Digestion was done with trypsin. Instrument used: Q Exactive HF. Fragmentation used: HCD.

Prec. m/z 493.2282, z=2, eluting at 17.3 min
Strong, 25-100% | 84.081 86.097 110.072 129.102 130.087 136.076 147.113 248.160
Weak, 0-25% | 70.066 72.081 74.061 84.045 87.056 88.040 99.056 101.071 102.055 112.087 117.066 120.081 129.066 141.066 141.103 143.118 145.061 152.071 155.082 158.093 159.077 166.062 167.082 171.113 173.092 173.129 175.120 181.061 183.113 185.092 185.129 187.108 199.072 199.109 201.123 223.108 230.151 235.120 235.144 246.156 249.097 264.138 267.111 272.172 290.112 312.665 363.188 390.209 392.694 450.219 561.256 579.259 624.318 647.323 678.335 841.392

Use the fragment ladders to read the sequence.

Charge 2+ and m/z 493.2282 put the neutral mass of the precursor at 984.442 Da.

The y series goes from the C-terminus, and its starting value is water plus a proton (19.018):
y1 147.113: +128.095 = K
y2 248.160: +101.047 = T
y3 363.188: +115.028 = D
y4 450.219: +87.031 = S
y5 579.259: +129.040 = E
y6 678.335: +99.076 = V
y7 841.392: +163.057 = Y
Intact peptide (MH+) less the final y ion: 144.06 = a gap that could be G + S

So far the sequence reads <144.06>YVESDTK, with masses in place of the unread parts.

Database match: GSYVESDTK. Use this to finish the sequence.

- GS: calculated 144.053, observed 144.06
The peptide's calculated mass is 984.440 Da.

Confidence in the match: 99%
Peak labels: V immonium 72.081, T immonium 74.061, E-H2O immonium 84.045, K-NH3 immonium 84.081, D immonium 88.040, E immonium 102.055, a2 117.066, y1-H2O 129.102, y1-NH3 130.087, Y immonium 136.076, b2 145.061, y1 147.113, y2-H2O 230.151, y2 248.160, b3-H2O 290.112, y3 363.188, y4 450.219, y5-H2O 561.256, y5 579.259, y6 678.335, y7 841.392